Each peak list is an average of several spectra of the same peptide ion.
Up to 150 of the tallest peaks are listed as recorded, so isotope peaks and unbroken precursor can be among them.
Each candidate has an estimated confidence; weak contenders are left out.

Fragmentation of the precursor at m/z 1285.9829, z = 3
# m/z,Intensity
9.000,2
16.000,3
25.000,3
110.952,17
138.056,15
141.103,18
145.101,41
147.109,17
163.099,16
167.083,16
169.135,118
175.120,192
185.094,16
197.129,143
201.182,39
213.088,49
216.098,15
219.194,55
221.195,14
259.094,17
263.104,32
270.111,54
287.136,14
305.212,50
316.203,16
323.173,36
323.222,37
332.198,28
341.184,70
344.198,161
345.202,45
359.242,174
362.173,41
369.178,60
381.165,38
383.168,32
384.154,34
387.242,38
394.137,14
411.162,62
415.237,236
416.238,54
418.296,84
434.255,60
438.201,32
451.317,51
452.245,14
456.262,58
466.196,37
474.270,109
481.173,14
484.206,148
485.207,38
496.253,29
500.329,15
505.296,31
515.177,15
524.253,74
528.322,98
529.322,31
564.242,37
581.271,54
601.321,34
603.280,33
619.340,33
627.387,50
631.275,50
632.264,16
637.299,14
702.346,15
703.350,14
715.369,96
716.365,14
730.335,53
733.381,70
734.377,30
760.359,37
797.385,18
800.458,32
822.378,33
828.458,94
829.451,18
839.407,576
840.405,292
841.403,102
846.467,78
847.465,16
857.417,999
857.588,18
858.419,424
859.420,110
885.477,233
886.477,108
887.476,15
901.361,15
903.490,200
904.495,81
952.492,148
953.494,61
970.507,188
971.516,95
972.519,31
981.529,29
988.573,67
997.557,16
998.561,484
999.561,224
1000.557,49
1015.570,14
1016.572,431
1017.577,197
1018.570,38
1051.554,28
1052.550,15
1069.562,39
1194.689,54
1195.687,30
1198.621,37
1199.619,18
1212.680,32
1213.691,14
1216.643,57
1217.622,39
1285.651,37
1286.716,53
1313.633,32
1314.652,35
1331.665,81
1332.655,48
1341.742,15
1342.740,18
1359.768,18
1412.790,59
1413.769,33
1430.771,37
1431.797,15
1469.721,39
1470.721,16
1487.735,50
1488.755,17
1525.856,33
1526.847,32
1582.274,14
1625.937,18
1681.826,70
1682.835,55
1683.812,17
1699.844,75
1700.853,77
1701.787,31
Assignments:
* 857.42 = y8
* 839.41 = y8-18
* 998.56 = b7
* 858.42 = y8 M+1
* 840.41 = y8-18 M+1
* 415.24 = int PVFA
* 885.48 = b6
* 999.56 = b7 M+1
* 175.12 = y1
* 970.51 = y9
* 359.24 = y3
* 344.20 = int PVF
* 484.21 = int PDGVD
* 952.49 = y9-18
* 197.13 = int PV
* 169.14 = int PV-28
* 859.42 = y8 M+2
* 474.27 = y4
* 886.48 = b6 M+1
* 841.40 = y8-18 M+2
* 528.32 = int PVFAI
* 715.37 = b4
* 971.52 = y9 M+1
* 828.46 = b5
* 1331.67 = y12
* 1700.85 = y16 M+1
* 1699.84 = y16
* 1681.83 = y16-18
* 953.49 = y9-18 M+1
* 369.18 = int PDGV
* 1412.79 = b11
* 456.26 = y4-18
* 1216.64 = y11
* 1682.84 = y16-18 M+1
* 270.11 = int PDG
* 1194.69 = b9
* 416.24 = int PVFA M+1
* 627.39 = int PVFAIV
* 631.28 = int PDGVDF
* 305.21 = intact tag
* 1487.74 = y14
* 213.09 = int DP
* 1000.56 = b7 M+2
* 1332.66 = y12 M+1
* 345.20 = int PVF M+1
* 362.17 = int VDF
* 1469.72 = y14-18
* 1069.56 = y10
* 485.21 = int PDGVD M+1
* 1198.62 = y11-18
* 760.36 = y7
* 1314.65 = y12-17
* 601.32 = b3
* 384.15 = int PGND
* 1525.86 = b12
* 800.46 = a5
* 1526.85 = b12 M+1
* 263.10 = int DF
* 1313.63 = y12-18
* 972.52 = y9 M+2
* 529.32 = int PVFAI M+1
* 1195.69 = b9 M+1
* 981.53 = b7-17
* 332.20 = int FAI
* 1051.55 = y10-18
* 1199.62 = y11-18 M+1
* 829.45 = b5 M+1
* 1342.74 = b10 M+1
* 1683.81 = y16-18 M+2
* 1488.76 = y14 M+1
* 1470.72 = y14-18 M+1
* 185.09 = int DP-28
* 1052.55 = y10-18 M+1
* 887.48 = b6 M+2
* 1341.74 = b10
* 216.10 = int TN
* 716.37 = b4 M+1
Match: [+304.2054]-E[-18.0106]ANNLGIPVFAIVDTNSDPDGVDFVIPGNDDAIR
Confidence: 0.99
Theoretical neutral mass: 3854.9270 Da | Explained intensity: 72% | Protein match: Small ribosomal subunit protein uS2 (rpsB, P0A7V0) | Protein's organism: Escherichia coli

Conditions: The sample analysed here came from Escherichia coli. Spectra were acquired by HCD fragmentation.